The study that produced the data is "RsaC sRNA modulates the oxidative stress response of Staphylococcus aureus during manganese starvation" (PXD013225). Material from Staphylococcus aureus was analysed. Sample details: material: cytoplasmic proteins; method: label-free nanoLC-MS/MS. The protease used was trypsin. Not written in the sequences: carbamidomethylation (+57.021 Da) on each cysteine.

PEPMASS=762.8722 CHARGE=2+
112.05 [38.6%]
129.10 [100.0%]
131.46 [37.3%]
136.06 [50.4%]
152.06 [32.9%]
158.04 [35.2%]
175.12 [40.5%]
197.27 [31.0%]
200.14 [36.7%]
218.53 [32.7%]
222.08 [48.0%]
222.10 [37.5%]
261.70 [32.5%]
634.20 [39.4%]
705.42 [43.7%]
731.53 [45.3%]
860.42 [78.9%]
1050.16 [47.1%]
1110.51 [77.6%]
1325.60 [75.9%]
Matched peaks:
  175.12 y1
  200.14 b2
  860.42 y8
  1110.51 y10
  1325.60 y12
Proposed peptide: AKSQSYGQGSDQIR (90%)
PTMs: none
Molecular formula: C62H101N21O24
From protein: Type VII secretion system extracellular protein A (esxA, Q99WU4)
Taxon: Staphylococcus aureus